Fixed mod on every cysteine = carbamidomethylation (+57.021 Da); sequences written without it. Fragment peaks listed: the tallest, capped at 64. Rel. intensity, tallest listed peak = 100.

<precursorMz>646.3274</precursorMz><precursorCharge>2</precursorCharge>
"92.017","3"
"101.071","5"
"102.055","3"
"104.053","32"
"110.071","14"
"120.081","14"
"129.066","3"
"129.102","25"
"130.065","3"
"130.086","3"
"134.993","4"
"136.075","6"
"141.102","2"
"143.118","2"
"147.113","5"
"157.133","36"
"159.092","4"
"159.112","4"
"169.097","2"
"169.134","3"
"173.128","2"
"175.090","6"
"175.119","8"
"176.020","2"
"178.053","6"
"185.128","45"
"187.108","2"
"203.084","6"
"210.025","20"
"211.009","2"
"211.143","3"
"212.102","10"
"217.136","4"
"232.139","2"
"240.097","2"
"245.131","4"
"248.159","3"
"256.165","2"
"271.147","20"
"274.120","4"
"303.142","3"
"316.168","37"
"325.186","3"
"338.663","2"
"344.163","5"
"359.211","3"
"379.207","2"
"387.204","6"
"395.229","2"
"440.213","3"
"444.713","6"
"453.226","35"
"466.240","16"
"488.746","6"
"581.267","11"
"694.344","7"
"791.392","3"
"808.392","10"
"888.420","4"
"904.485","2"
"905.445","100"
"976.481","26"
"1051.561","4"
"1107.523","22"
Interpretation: ALMAPNLDSFGR
Conf.: confident, 99%
Close rivals: none
PTMs: none | Formula: C56H90N16O17S | Error: +0.9 ppm | Matched intensity: 73% | Observed mass: 1290.640 Da
Fragment ions:
- y8, 905.445
- b2, 185.128
- b3, 316.168
- a2, 157.133
- y8(2+), 453.226
- immonium M, 104.053
- y9, 976.481
- y10, 1107.523
- y4, 466.240
- immonium F, 120.081
- y5, 581.267
- y7, 808.392
- internal PN, 212.102
- y1, 175.119
- y6, 694.344
- internal MA-CO, 175.090
- internal MA, 203.084
- y9(2+), 488.746
- y8-NH3(2+), 444.713
- b4, 387.204
- y8-NH3, 888.420
- internal LM-CO, 217.136
- internal LM, 245.131
- internal PNLD, 440.213
- internal PNL, 325.186
- a4, 359.211
- y2, 232.139
- internal AP, 169.097
- y3, 379.207
- internal AP-CO, 141.102

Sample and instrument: Organisms in this study: Homo sapiens and Mus musculus. The proteins had been digested by trypsin. Instrument = Q Exactive.